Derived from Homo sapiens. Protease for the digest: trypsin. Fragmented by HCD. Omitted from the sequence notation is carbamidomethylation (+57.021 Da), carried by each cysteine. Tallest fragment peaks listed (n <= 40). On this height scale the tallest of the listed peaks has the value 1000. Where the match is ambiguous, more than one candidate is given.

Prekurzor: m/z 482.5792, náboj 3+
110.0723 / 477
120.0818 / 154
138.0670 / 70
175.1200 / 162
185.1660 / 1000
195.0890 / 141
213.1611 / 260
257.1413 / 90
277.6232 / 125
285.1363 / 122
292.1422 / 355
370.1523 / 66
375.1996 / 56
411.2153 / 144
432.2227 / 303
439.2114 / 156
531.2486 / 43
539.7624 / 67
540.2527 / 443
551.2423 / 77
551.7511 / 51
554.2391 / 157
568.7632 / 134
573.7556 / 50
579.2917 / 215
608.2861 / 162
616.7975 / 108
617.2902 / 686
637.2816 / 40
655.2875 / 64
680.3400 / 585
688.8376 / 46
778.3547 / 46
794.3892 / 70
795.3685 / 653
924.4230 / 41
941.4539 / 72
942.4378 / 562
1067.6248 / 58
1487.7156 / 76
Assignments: 185.1660 = a2, 617.2902 = y11^2, 795.3685 = y7, 680.3400 = y6, 942.4378 = y8, 110.0723 = immonium H, 540.2527 = y9^2, 292.1422 = int. PGH, 432.2227 = y4, 213.1611 = b2, 579.2917 = y5, 608.2861 = y11-H2O^2, 175.1200 = y1, 554.2391 = int. PGHFN[Deamidated], 439.2114 = int. PGHF, 120.0818 = immonium F, 195.0890 = int. GH, 568.7632 = y10^2, 285.1363 = int. HF, 257.1413 = int. HF-CO, 655.2875 = int. PGHFN[Deamidated]T, 375.1996 = y3, 531.2486 = y9-H2O^2, 924.4230 = y8-H2O
Suggested sequence: VLPGHFN[Deamidated]TFGAER
Posterior probability: 0.99
Modified residues: deamidation on N7; Chemical formula: C66H96N18O19; Mass error: +4.0 ppm; Matched intensity: 86%; From protein: Acyl-coenzyme A thioesterase MBLAC2 (MBLAC2, Q68D91); Protein positions: 227-239; Species: Homo sapiens; Neutral mass: 1444.716 Da